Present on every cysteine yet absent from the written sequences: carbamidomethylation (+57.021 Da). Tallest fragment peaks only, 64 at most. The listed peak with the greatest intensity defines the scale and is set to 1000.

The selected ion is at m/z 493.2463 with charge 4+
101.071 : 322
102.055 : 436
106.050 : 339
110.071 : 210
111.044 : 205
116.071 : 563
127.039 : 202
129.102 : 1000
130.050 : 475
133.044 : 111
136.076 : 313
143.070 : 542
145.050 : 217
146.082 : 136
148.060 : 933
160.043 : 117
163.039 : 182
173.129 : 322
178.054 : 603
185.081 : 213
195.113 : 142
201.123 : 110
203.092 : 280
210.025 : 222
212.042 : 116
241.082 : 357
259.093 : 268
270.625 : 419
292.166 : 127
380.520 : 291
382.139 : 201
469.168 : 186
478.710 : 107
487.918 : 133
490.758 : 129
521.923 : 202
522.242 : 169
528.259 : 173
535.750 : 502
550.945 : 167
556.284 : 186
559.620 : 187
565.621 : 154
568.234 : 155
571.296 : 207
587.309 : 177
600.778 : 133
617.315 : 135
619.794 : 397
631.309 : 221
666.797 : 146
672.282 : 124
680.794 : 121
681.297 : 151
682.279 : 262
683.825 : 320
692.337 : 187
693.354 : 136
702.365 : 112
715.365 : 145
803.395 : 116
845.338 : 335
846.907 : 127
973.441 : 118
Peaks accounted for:
- 148.06: y1
- 382.14: b3
- 469.17: b4
- 568.23: b5
- 682.28: b6
- 845.34: b7
- 973.44: b8
- 535.75: b9(2+)
- 619.79: b11(2+)
- 683.83: b12(2+)
- 565.62: b15(3+)
- 130.05: y1-H2O
- 259.09: y2-NH3
- 587.31: y5-NH3
- 715.37: y6-NH3
- 490.76: y9-NH3(2+)
- 693.35: y12-NH3(2+)
- 478.71: b8-NH3(2+)
- 101.07: Q immonium
- 102.06: E immonium
- 110.07: H immonium
- 136.08: Y immonium
First choice: DEHSVNYKPPAQKSIQE (confidence 99%)
PTMs: none | Chemical formula: C85H132N24O30 | Theoretical neutral mass: 1968.9541 Da | Share of listed intensity explained: 39% | Protein match: Rho GDP-dissociation inhibitor 1 (ARHGDIA, P52565) | Position in protein: 21-37 | Measured neutral mass: 1968.956 Da | Residues the ladder does not order: D1-H3, P10-A11, K13-I15

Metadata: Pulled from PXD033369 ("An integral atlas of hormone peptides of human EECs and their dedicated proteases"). The biological material was derived from Homo sapiens. Lysates: urea lysis, methanol/chloroform peptide extraction; supernatants acidified. Reduction/alkylation, Oasis HLB SPE. Nano-LC C18 (Poroshell 50 cm), 95 min gradient, Orbitrap Exploris 480 DDA, stepped HCD. Sample conditions: genotype: CPE knockout. The peptides went into the measurement without being digested by a protease. MS used: Orbitrap Exploris 480.